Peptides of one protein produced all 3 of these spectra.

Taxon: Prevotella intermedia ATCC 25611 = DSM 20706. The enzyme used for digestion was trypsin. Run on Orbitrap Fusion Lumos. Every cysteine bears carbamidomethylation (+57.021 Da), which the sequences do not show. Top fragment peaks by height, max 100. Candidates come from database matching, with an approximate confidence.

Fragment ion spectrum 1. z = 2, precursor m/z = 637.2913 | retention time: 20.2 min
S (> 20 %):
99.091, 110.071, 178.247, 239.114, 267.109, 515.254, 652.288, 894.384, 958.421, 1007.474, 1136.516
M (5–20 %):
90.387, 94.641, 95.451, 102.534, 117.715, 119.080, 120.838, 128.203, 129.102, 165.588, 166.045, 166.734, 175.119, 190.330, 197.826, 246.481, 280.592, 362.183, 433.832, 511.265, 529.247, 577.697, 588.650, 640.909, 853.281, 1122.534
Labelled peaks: imm H 110.07, y1 175.12, a2 239.11, b2 267.11, b3-H2O 362.18, y5 652.29, y7 894.38, y8 1007.47, y9 1136.52
Call: HELNQPGCYR
Confidence in the match: confident
Competing matches: none close

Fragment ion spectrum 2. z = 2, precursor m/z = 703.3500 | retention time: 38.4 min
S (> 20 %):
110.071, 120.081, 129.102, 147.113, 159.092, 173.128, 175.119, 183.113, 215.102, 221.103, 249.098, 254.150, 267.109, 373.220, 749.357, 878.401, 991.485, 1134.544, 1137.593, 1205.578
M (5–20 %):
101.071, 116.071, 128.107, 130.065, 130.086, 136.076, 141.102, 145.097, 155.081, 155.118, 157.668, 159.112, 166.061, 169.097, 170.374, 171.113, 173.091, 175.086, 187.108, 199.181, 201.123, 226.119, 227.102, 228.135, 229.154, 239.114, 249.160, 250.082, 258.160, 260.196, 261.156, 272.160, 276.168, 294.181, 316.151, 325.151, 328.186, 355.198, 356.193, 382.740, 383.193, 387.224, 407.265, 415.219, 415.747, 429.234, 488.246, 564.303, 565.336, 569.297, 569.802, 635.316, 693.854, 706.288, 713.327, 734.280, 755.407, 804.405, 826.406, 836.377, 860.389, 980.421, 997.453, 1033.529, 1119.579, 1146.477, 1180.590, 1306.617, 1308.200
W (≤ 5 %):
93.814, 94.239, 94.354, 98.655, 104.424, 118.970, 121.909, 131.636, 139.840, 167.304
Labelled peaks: imm F 120.08, internal-TA-CO 145.10, internal-TA-H2O 155.08, internal-TA 173.09, a2 173.13, y1 175.12, b2-H2O 183.11, internal-AE[+14.0157]-CO 187.11, b2 201.12, internal-AE[+14.0157] 215.10, b3-H2O 254.15, b3 272.16, y2 276.17, internal-TAE[+14.0157] 316.15, internal-AE[+14.0157]L 328.19, y3-NH3 356.19, y3 373.22, a4 387.22, b4 415.22, internal-TAE[+14.0157]L 429.23, y4 488.25, y5 635.32, y6 749.36, y7-H2O 860.39, y7 878.40, y8 991.49, y9 1134.54, y10 1205.58, y11 1306.62
Call: VTAE[+14.0157]LENFDPTR
Confidence in the match: probable
Competing matches: none close

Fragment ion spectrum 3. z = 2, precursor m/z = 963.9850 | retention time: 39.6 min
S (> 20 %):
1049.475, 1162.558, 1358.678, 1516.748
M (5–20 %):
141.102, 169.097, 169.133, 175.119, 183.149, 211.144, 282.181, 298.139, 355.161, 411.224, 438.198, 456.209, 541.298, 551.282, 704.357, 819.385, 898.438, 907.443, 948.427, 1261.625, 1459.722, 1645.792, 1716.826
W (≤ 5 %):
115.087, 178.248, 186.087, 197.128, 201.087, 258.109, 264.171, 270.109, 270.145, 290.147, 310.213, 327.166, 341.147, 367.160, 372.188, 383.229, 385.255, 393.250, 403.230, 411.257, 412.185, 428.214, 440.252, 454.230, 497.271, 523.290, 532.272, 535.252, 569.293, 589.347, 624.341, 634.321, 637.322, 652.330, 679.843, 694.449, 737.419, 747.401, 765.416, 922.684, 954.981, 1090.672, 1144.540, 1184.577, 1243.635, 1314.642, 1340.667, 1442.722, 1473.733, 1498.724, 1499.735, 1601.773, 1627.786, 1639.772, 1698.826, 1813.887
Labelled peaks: internal-PA-CO 141.10, internal-PA 169.10, internal-PV-CO 169.13, y1 175.12, a2 183.15, internal-PV 197.13, internal-AE 201.09, b2 211.14, internal-AEG 258.11, b3-H2O 264.17, b3 282.18, y2 290.15, internal-PAE 298.14, internal-PVL 310.21, internal-PAEG 355.16, a4 383.23, y3 403.23, b4 411.22, internal-TPVL 411.26, internal-PAEGT 456.21, y4 532.27, a6 541.30, b6-H2O 551.28, b6 569.29, y12++ 679.84, y6 704.36, a8 737.42, b8-H2O 747.40, b8 765.42, y7 819.39, y17-H2O++ 898.44, y17++ 907.44, y8 948.43, prec-H2O++ 954.98, y9 1049.48, y10-H2O 1144.54, y10 1162.56, y11 1261.63, y12-H2O 1340.67, y12 1358.68, y13 1459.72, y14 1516.75, y15-H2O 1627.79, y15 1645.79, y16-H2O 1698.83, y16 1716.83, y17 1813.89
Call: IPAEGTPVLTEDATEIDR
Confidence in the match: confident
Competing matches: none close

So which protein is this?
Isoleucine--tRNA ligase (ileS, A0AAD1BKA8).

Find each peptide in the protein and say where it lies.
HELNQPGCYR (199-208), IPAEGTPVLTEDATEIDR (851-868), VTAELENFDPTR (881-892).

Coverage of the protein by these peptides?
3% of the protein: 40 of 1255 residues.